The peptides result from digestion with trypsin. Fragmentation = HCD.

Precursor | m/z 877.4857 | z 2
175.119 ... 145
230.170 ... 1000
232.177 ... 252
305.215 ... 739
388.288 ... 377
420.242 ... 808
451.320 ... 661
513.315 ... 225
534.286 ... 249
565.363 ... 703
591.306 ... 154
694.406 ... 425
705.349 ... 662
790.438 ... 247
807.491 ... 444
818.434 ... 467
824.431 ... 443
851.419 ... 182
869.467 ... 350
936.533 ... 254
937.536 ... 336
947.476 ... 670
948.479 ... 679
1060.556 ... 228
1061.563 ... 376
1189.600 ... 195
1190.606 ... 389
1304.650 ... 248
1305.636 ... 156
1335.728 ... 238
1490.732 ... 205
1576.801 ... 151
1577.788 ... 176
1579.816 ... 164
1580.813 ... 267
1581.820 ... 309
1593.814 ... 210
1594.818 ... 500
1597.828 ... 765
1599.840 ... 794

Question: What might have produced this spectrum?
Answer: [TMTpro]-DNGNIELENK[TMTpro] (0.99)

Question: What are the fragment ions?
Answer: intact tag (305.215) | b(1) (420.242) | y(1) (451.320) | b(2) (534.286) | y(2) (565.363) | b(3) (591.306) | y(3) (694.406) | b(4) (705.349) | a(5) (790.438) | y(4) (807.491) | b(5) (818.434) | y(5) (936.533) | b(6) (947.476) | b(6) M+1 (948.479) | b(7) (1060.556) | b(8) (1189.600)

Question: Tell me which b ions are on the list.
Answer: b1, b2, b3, b4, b5, b6, b7 and b8.